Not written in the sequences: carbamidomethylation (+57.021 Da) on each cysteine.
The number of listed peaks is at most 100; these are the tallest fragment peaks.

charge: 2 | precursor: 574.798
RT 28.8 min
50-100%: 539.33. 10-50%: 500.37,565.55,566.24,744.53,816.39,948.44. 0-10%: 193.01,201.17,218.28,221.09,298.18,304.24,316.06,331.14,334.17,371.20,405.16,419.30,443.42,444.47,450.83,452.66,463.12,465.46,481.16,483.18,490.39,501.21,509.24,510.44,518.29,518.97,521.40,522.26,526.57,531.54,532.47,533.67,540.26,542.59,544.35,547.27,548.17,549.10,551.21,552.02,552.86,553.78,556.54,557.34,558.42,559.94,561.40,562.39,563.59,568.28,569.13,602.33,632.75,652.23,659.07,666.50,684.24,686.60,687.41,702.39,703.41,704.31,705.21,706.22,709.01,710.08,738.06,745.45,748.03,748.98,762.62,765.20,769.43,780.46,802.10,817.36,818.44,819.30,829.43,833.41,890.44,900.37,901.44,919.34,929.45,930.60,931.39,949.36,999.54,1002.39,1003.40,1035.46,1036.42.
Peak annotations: 218.28 -> y2 +AK, 331.14 -> y3 +I, 702.39 -> y6 +EEI, 833.41 -> y7 +M, 948.44 -> y8 +D, 1035.46 -> y9 +S, 316.06 -> b3 +ISD, 818.44 -> b7, 1002.39 -> b9 +IA, 816.39 -> y7-17, 298.18 -> b3-18, 565.55 -> prec-18^2, 703.41 -> y6 M+1, 817.36 -> y7-17 M+1, 949.36 -> y8 M+1, 1036.42 -> y9 M+1
Best hit: ISDMEEIIAK (99%)
Backbone bonds with an ion: 7 of 9 | From protein: Methionine gamma-lyase family protein (B2M23_19815, A0AAC9QZ82) | Protein's organism: Eubacterium limosum | Measured neutral mass: 1147.581 Da

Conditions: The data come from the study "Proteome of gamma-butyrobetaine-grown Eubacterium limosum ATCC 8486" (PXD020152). The sample is from Eubacterium limosum. Experimental condition: strain: ATCC 8486; genome: CP019962.1; material: cells; treatment: gamma-butyrobetaine as growth substrate; dose: 50 mM; medium: defined anaerobic low salt medium. The enzyme used for digestion was trypsin. Spectrometer: Orbitrap Fusion. The fragment scans are low resolution (about ±0.5 m/z).